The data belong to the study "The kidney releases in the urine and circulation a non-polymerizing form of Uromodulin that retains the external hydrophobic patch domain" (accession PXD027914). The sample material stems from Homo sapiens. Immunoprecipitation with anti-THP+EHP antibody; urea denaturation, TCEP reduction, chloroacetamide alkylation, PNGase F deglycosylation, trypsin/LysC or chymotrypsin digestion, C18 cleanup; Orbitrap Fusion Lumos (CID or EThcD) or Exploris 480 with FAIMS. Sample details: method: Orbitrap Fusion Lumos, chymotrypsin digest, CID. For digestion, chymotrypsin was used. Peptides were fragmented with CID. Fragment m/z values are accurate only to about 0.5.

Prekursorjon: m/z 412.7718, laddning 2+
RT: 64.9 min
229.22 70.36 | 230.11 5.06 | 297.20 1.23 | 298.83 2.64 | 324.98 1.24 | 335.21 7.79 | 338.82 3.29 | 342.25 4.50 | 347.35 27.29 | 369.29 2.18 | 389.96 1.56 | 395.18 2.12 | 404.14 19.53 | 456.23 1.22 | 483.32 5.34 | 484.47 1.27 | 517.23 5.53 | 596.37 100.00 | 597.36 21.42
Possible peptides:
1. RVINLPL (prob. 90%)
Modified residues: none | Precursor error: +1.3 ppm | Share of listed intensity explained: 83% | Backbone bonds with an ion: 4 of 6 | Protein: N-acetylmuramoyl-L-alanine amidase (PGLYRP2, Q96PD5) | Location: 136-142 | Observed mass: 823.529 Da
Fragment matches:
| m/z | ion |
|---|---|
| 229.22 | y2 |
| 298.83 | b5(2+) |
| 342.25 | y3 |
| 347.35 | b6(2+) |
| 369.29 | b3 |
| 483.32 | b4 |
| 484.47 | b4 13C |
| 596.37 | b5 |
| 597.36 | b5 13C |